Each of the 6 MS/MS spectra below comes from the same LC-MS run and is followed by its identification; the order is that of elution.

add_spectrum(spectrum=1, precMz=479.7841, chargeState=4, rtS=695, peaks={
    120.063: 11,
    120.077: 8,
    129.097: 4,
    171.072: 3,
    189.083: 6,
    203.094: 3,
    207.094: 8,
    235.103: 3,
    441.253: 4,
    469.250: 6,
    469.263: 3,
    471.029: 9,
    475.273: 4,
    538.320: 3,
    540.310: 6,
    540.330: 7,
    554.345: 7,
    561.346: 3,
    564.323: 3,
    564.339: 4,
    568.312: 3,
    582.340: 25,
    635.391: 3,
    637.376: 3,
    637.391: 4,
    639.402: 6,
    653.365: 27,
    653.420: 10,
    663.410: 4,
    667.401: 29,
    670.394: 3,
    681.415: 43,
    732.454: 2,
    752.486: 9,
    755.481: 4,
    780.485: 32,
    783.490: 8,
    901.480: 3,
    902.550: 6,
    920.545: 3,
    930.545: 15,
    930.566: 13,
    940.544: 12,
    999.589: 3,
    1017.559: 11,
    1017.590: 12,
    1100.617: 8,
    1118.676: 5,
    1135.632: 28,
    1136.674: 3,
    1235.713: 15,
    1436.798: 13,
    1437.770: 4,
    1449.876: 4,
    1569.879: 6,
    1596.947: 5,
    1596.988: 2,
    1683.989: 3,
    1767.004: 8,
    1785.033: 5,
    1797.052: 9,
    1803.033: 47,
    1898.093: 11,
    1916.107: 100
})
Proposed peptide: IPRNTVVPTKKSQIFST, probability 99%
Chemical formula: C86H146N24O25; Source protein: Endoplasmic reticulum chaperone BiP (HSPA5, P11021)
Peak labels:
- y1, 120.063
- y2-18, 189.083
- y2, 207.094
- internal-PRNT, 469.263
- prec-18^4, 475.273
- a5, 554.345
- b5-18, 564.323
- b5, 582.340
- a6, 653.420
- b6-18, 663.410
- internal-PRNTVV, 667.401
- internal-PTKKSQ, 670.394
- b6, 681.415
- a7, 752.486
- b7, 780.485
- y8-18, 920.545
- y10, 1136.674
- y11, 1235.713
- b13, 1449.876
- y16-18, 1785.033
- b16, 1797.052
- y16, 1803.033
- prec, 1916.107

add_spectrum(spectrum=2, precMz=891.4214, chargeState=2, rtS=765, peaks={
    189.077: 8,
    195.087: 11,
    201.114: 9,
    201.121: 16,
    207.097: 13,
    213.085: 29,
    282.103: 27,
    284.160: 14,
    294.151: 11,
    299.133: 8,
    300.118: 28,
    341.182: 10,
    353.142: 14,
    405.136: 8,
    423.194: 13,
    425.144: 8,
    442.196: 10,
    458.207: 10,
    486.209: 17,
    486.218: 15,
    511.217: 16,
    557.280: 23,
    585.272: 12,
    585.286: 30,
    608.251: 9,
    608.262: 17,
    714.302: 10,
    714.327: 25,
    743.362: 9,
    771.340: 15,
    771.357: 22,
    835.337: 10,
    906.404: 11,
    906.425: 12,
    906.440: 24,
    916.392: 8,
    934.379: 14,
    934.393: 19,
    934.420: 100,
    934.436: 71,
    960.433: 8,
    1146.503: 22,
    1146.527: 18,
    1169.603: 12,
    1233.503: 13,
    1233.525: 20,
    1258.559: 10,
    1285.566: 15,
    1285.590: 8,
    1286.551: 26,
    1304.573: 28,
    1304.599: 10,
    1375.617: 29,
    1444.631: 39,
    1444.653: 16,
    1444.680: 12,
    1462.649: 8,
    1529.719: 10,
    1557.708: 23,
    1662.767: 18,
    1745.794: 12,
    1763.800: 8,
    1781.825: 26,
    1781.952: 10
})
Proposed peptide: YQGHVEGYPDSAASLST, probability 99%
Chemical formula: C77H112N20O29; Source protein: Disintegrin and metalloproteinase domain-containing protein 8 (ADAM8, P78325)
Peak labels:
- y2, 207.097
- internal-PDS, 300.118
- internal-PDSAA, 442.196
- b4, 486.209
- a5, 557.280
- b5, 585.272
- b11-18^2, 608.262
- b6, 714.327
- a7, 743.362
- b7, 771.340
- a8, 906.425
- b8-18, 916.392
- b8, 934.393
- b10, 1146.503
- b11, 1233.525
- b12-18, 1286.551
- b12, 1304.573
- b13, 1375.617
- b14-18, 1444.631
- b14, 1462.649
- b15-18, 1557.708
- b16, 1662.767
- prec, 1781.825

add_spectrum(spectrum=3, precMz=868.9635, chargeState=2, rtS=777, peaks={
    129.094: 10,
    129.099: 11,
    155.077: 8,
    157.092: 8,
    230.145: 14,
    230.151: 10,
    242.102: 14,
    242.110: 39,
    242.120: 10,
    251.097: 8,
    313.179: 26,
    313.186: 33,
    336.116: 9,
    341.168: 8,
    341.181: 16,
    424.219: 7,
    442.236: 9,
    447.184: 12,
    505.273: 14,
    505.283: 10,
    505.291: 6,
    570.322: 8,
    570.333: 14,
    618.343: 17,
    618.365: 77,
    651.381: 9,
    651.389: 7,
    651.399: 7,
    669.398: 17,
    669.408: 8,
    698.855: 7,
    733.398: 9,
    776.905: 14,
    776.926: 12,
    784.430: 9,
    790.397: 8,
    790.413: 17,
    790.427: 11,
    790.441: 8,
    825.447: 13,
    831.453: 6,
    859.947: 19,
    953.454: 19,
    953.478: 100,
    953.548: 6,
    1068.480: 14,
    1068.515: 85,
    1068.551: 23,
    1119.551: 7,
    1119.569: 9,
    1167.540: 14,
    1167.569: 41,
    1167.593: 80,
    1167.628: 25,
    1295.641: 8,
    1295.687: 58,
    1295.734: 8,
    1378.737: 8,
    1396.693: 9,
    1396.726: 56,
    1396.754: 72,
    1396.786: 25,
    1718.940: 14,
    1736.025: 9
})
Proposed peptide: SPGVTKVDYGDISSRVG, probability 99%
Chemical formula: C74H121N21O27; Source protein: Polypeptide N-acetylgalactosaminyltransferase 1 (GALNT1, Q10472)
Peak labels:
- a2, 157.092
- b3, 242.110
- a4, 313.186
- internal-DYG, 336.116
- b4, 341.181
- b5-18, 424.219
- b5, 442.236
- y5, 505.273
- b6, 570.322
- y6, 618.365
- b7-18, 651.381
- b7, 669.398
- y13^2, 698.855
- y7, 733.398
- y15^2, 776.905
- b8, 784.430
- y8, 790.413
- y16^2, 825.447
- b16^2, 831.453
- prec-18^2, 859.947
- y9, 953.478
- y10, 1068.480
- b11, 1119.551
- y11, 1167.569
- y12, 1295.641
- y13-18, 1378.737
- y13, 1396.693

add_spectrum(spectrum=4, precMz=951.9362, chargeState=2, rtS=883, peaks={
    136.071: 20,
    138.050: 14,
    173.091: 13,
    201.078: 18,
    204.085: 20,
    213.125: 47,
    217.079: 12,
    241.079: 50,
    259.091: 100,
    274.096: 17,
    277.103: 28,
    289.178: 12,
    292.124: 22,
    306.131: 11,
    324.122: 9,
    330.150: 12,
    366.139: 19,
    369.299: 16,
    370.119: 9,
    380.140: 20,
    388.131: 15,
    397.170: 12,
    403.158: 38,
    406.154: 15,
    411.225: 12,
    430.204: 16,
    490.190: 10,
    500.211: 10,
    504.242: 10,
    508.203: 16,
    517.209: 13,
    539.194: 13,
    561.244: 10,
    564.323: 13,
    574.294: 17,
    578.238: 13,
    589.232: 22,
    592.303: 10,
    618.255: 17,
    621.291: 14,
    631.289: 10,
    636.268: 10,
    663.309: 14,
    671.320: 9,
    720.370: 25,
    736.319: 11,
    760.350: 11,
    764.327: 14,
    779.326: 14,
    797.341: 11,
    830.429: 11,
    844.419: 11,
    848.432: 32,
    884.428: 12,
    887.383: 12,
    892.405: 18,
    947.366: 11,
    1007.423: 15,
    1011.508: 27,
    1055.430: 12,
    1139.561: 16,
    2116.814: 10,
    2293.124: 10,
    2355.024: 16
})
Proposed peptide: LVSEYQQYQDATAEEE, probability 99%
Chemical formula: C81H119N19O34
Peak labels:
- y2-18, 259.091
- y2, 277.103
- y3-18, 388.131
- y3, 406.154
- b4-18, 411.225
- b5-18, 574.294
- y5, 578.238
- b5, 592.303
- y6-18, 631.289
- b6, 720.370
- y7, 764.327
- b7-18, 830.429
- b7, 848.432
- b8, 1011.508
- y9, 1055.430
- b9, 1139.561

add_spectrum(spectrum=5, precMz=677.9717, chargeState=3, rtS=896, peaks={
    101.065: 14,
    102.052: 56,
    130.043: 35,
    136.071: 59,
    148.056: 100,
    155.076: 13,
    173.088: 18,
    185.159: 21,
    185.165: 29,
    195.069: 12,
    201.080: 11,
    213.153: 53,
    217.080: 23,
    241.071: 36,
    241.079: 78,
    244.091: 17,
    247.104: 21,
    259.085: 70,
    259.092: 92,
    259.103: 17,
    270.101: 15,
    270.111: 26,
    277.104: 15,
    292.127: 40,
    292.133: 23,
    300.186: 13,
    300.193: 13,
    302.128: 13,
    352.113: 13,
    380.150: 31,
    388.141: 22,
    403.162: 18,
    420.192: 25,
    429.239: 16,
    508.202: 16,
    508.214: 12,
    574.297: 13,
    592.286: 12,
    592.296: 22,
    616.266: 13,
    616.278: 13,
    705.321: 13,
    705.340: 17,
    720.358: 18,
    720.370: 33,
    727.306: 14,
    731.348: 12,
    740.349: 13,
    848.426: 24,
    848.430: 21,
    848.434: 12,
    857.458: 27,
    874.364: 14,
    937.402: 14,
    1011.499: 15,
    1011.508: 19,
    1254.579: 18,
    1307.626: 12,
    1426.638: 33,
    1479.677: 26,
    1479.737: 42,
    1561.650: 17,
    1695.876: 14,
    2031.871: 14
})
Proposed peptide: LVSEYQQYQDATAEEEE, probability 99%
Chemical formula: C86H126N20O37
Peak labels:
- y1, 148.056
- a2, 185.165
- b2, 213.153
- y2-18, 259.092
- y2, 277.104
- b3, 300.193
- internal-SEY, 380.150
- y3-18, 388.141
- internal-YQQ, 420.192
- b4, 429.239
- internal-SEYQ, 508.202
- b5-18, 574.297
- b5, 592.296
- b6, 720.358
- b7, 848.426
- b8, 1011.499
- b10, 1254.579
- b11-18, 1307.626
- b12, 1426.638
- b13-18, 1479.677
- prec, 2031.871

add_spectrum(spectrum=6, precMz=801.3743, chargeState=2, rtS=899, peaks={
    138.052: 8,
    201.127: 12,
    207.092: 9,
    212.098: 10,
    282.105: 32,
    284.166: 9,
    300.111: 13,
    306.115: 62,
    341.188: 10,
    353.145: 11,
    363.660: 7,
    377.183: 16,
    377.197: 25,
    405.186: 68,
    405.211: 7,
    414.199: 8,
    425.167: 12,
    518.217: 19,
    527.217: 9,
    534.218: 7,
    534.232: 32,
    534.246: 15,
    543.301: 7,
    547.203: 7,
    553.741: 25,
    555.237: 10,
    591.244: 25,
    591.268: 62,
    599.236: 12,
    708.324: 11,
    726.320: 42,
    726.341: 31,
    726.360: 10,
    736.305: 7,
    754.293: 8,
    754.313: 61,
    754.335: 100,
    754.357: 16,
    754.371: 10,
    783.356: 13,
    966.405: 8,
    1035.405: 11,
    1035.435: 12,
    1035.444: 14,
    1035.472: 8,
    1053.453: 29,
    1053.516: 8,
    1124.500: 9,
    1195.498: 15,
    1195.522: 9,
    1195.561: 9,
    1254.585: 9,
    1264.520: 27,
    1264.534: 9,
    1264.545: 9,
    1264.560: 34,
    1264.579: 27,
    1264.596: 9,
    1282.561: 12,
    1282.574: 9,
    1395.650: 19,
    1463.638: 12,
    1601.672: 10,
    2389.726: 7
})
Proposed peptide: [Gln->pyro-Glu]-QGHVEGYPDSAASLST, probability 99%
Chemical formula: C68H100N18O27; Source protein: Disintegrin and metalloproteinase domain-containing protein 8 (ADAM8, P78325)
Peak labels:
- y2, 207.092
- b3, 306.115
- a4, 377.197
- b4, 405.186
- b10-18^2, 518.217
- b10^2, 527.217
- b5, 534.232
- b11-18^2, 553.741
- b6, 591.244
- y14-18^2, 708.324
- a7, 726.320
- b7-18, 736.305
- b7, 754.313
- b9, 966.405
- b10-18, 1035.405
- b10, 1053.453
- b11, 1124.500
- b12, 1195.498
- b13-18, 1264.520
- b13, 1282.561
- b14, 1395.650

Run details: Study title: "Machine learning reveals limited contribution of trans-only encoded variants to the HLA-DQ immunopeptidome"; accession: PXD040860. The origin of the sample is Homo sapiens. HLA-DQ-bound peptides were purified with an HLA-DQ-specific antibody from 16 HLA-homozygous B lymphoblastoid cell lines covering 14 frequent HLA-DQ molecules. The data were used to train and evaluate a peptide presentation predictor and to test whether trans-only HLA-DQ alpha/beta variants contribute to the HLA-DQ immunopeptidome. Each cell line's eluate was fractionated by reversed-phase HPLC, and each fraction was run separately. The sample: run type: fraction series; strain: IHW09061; material: HLA-homozygous B lymphoblastoid cells; medium: RPMI with 15% fetal bovine serum and sodium pyruvate; extract: HLA-DQ-bound peptides (SPVL3 antibody affinity eluate); fraction: RP-HPLC fraction 19. Keep in mind that nobody digested this sample with a protease before measuring it. Acquisition instrument: TripleTOF 5600.